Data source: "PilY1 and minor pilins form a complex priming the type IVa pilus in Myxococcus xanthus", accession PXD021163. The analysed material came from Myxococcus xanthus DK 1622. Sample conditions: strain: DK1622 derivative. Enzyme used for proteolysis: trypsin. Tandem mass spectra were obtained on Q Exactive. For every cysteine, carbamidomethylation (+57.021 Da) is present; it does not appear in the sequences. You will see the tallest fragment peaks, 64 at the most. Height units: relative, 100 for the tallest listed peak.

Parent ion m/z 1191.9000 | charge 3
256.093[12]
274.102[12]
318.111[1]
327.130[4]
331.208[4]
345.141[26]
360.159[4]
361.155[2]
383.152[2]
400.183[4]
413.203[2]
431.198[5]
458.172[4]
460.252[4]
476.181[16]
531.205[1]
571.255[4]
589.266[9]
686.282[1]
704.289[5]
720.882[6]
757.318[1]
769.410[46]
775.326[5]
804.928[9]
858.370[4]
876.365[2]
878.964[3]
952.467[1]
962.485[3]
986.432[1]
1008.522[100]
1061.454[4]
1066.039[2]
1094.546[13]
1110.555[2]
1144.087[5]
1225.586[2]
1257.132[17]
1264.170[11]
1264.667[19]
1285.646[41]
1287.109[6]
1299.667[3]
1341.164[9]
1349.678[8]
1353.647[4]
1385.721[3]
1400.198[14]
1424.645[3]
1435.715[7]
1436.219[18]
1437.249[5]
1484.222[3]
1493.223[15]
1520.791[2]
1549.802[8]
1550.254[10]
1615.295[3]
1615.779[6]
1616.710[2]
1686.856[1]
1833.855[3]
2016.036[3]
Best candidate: DSAAMLDATQGPEVGDPYFAPPPQRPYLEEVGR
How sure: 0.99
Alternative assignments: none
Mods: none | Formula: C158H237N41O52S | Precursor error: -2.8 ppm | Cleavages seen: 20 of 32 | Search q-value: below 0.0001 | Protein match: Amidase family protein (MXAN_2852, Q1D8G0) | Organism: Myxococcus xanthus
Peak labels:
- b3-H2O, 256.093
- b3, 274.102
- b4-H2O, 327.130
- y3, 331.208
- b4, 345.141
- MLD internal, 360.159
- SAAM internal, 361.155
- AMLD internal, 431.198
- b5-H2O, 458.172
- y4, 460.252
- b5, 476.181
- b6-H2O, 571.255
- b6, 589.266
- b7-H2O, 686.282
- b7, 704.289
- y12++, 720.882
- b8-H2O, 757.318
- y13++, 769.410
- b8, 775.326
- y14++, 804.928
- b9-H2O, 858.370
- b9, 876.365
- y8, 962.485
- b10-H2O, 986.432
- y17++, 1008.522
- b11, 1061.454
- y18++, 1066.039
- y19++, 1094.546
- y20++, 1144.087
- y22++, 1257.132
- y23++, 1285.646
- y24-NH3++, 1341.164
- y24++, 1349.678
- y25++, 1400.198
- y26++, 1435.715
- y26++ M+1, 1436.219
- b28-H2O++, 1484.222
- b28++, 1493.223
- y13-NH3, 1520.791
- y29++, 1615.295
- y17, 2016.036